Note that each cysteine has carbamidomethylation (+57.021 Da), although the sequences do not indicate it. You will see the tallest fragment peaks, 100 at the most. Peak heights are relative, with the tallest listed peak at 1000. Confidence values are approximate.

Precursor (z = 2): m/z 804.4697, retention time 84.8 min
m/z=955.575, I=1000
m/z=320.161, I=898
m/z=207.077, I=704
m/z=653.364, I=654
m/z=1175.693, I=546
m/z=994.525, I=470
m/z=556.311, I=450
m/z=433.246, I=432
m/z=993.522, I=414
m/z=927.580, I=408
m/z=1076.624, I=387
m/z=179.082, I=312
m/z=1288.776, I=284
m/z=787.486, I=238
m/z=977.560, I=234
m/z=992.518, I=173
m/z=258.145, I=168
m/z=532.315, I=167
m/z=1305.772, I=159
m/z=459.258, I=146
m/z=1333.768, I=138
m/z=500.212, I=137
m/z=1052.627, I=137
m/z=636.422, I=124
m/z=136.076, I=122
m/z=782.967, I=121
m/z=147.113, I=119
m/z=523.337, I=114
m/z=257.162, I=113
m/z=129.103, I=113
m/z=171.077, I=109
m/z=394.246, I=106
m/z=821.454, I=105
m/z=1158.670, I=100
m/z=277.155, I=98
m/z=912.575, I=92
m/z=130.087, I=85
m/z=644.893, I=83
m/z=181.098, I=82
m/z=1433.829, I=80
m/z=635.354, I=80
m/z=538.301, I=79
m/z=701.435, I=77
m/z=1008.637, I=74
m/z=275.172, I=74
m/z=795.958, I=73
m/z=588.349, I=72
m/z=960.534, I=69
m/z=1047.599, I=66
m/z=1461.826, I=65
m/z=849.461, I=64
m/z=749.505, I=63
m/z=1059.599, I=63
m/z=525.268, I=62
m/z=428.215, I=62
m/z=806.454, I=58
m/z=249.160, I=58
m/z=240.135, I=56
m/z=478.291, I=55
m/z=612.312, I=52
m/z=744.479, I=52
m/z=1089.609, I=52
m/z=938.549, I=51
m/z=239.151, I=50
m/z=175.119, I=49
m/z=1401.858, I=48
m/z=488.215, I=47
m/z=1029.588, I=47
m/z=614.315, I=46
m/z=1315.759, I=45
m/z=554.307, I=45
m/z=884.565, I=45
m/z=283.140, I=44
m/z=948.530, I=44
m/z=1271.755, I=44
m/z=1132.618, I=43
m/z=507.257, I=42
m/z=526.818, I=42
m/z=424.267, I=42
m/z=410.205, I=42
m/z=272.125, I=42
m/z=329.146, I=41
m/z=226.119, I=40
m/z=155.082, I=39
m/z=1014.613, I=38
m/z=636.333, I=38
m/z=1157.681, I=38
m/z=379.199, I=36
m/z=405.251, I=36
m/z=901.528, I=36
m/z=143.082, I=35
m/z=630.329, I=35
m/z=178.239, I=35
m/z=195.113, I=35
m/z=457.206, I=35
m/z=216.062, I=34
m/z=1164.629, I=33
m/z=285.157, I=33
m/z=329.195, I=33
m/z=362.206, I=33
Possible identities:
* [Carbamyl]-YLIVVRPAPPPSQK (prob. 0.85)
Theoretical neutral mass: 1606.9195 Da | Matched intensity: 72% | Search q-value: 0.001 | Protein match: Target of Nesh-SH3 (ABI3BP, Q7Z7G0) | Residues: 92-105 | Organism: Homo sapiens | Neutral mass: 1606.925 Da | Order not fixed by the main ion series: P7-A8
Fragment matches: 129.103 (y1-H2O) | 130.087 (y1-NH3) | 136.076 (imm Y) | 147.113 (y1) | 179.082 (a1) | 195.113 (int PP) | 207.077 (b1) | 257.162 (y2-H2O) | 258.145 (y2-NH3) | 275.172 (y2) | 320.161 (b2) | 362.206 (y3) | 379.199 (int PPPS) | 405.251 (a3) | 410.205 (int PPSQ) | 424.267 (int VRPA) | 433.246 (b3) | 459.258 (y4) | 478.291 (b8++) | 507.257 (int PPPSQ) | 526.818 (b9++) | 532.315 (b4) | 538.301 (y5-H2O) | 556.311 (y5) | 588.349 (y11++) | 635.354 (y6-H2O) | 636.333 (y6-NH3) | 644.893 (y12++) | 653.364 (y6) | 701.435 (y13++) | 787.486 (b6) | 795.958 (precursor-NH3++) | 821.454 (y8) | 927.580 (a8) | 938.549 (b8-NH3) | 955.575 (b8) | 960.534 (y9-NH3) | 977.560 (y9) | 1052.627 (b9) | 1059.599 (y10-NH3) | 1076.624 (y10) | 1157.681 (y11-H2O) | 1158.670 (y11-NH3) | 1175.693 (y11) | 1271.755 (y12-NH3) | 1288.776 (y12) | 1305.772 (a12) | 1315.759 (b12-H2O) | 1333.768 (b12) | 1401.858 (y13) | 1433.829 (a13) | 1461.826 (b13)

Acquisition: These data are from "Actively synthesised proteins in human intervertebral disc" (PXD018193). Sample from Homo sapiens. The peptides come from proteins digested with trypsin. Acquisition: HCD on Orbitrap Fusion Lumos.